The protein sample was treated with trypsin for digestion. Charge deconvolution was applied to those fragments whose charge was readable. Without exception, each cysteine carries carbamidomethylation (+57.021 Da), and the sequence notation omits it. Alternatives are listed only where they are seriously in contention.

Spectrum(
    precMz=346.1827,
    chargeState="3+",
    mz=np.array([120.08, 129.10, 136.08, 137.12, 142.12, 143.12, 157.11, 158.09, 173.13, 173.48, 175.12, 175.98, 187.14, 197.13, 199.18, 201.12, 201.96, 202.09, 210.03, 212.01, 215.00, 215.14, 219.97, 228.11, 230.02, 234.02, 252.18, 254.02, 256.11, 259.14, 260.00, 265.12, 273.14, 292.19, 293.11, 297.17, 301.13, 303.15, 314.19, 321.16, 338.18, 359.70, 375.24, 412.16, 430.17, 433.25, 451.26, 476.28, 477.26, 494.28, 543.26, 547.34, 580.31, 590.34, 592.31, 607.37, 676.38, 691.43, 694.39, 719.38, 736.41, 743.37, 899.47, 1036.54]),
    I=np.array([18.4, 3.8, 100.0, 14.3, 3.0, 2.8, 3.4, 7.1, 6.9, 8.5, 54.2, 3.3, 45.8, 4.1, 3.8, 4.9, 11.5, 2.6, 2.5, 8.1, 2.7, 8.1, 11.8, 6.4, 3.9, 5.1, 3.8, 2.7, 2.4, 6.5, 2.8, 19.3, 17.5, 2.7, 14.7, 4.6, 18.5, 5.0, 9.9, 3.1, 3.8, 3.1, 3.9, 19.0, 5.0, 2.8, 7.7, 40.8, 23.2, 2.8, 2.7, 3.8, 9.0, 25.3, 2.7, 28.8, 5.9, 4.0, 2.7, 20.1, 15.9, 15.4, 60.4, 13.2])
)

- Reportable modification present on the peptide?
  No, there is none to report.

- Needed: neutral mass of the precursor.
  1035.526 Da. Working: subtract the proton mass 1.00728 from the m/z, then multiply by 3.

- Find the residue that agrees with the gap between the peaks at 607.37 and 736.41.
  gap=129.04; residue=glutamate (E); residue mass=129.04

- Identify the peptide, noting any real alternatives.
    HYELYRR 99%

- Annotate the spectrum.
  175.12 is y(1), 494.28 is y(3), 607.37 is y(4), 736.41 is y(5), 899.47 is y(6), 301.13 is b(2), 430.17 is b(3), 543.26 is b(4), 157.11 is y(1)-18, 158.09 is y(1)-17, 314.19 is y(2)-17, 477.26 is y(3)-17, 590.34 is y(4)-17, 719.38 is y(5)-17, 359.70 is y(5)-18(2+), 412.16 is b(3)-18, 273.14 is a(2), 1036.54 is parent, 265.12 is int. YE-28, 293.11 is int. YE, 433.25 is int. LYR, 136.08 is imm. Y

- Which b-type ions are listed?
  b2, b3 and b4.